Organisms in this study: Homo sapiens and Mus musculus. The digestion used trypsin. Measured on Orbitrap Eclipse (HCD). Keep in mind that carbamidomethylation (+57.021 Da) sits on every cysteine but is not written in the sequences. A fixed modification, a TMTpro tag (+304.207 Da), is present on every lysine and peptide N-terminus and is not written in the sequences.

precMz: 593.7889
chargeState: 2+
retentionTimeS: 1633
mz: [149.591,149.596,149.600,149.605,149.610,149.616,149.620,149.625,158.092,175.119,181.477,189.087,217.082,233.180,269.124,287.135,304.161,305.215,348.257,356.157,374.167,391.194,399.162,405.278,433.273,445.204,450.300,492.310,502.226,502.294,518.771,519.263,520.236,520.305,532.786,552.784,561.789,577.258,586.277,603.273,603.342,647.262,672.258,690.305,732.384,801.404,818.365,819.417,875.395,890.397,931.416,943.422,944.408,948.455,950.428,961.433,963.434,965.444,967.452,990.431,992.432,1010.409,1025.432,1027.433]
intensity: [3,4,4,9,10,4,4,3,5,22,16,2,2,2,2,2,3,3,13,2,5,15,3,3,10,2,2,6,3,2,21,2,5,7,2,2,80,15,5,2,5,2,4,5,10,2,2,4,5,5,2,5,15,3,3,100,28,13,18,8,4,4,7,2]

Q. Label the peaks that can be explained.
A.
ion	m/z
y1 +R	175.119
y2 +E	304.161
y3 +S	391.194
y4 +E	520.236
b1 +Q	433.273
b2 +S	520.305
y1-17	158.092
y2-17	287.135
y3-17	374.167
y4-18	502.226
y5-64	603.273
y6-64	690.305
b2-18	502.294
b3-64	603.342
b4-64	732.384
b5-64	819.417
b6-64	948.455
a1	405.278
a2	492.310
precursor-64^2	561.789
cleaved tag	305.215

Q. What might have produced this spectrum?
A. QSM(ox)ESER
Match confidence: confident